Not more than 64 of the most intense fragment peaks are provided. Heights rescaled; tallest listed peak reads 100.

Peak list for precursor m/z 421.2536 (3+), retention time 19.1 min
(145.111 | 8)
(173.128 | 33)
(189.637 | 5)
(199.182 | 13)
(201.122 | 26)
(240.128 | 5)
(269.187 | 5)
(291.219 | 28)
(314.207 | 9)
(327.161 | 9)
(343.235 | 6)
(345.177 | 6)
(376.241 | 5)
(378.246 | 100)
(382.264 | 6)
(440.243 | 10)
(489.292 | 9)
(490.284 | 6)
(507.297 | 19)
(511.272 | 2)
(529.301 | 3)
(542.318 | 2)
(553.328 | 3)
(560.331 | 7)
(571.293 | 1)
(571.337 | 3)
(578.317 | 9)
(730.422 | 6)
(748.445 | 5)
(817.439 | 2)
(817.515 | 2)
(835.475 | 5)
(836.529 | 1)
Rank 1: SLIISGLAESK[iTRAQ4plex] (secure)
Mods: an iTRAQ 4-plex tag on K11; Elemental formula: C53[13C]3H100N13[15N]O18; Mass error: -1.7 ppm; Matched intensity: 76%; Backbone bonds with an ion: 9 of 10; Protein match: peptidylprolyl isomerase (COLO4_28942, A0A1R3HHB0); Protein positions: 88-98; Protein's organism: Corchorus olitorius
Fragment annotation:
ion	m/z
whole tag	145.111
a2	173.128
b2	201.122
y1	291.219
b3	314.207
y2	378.246
y3-H2O	489.292
y3	507.297
b6-H2O	553.328
y4-H2O	560.331
b6	571.337
y4	578.317
y6-H2O	730.422
y6	748.445
y7-H2O	817.439
y7	835.475

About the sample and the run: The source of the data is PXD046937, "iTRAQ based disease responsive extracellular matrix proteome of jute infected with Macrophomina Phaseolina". Sample species: Corchorus olitorius. Sample details: run type: fraction series; material: seedling extracellular matrix; extract: CaCl2-extracted cell wall proteins; itraq mix: uninfected control (114), Macrophomina phaseolina infected 24 h (115), 48 h (116), 96 h (117); fraction: SCX fraction 6. The enzyme used for digestion was trypsin. Instrument | TripleTOF 6600.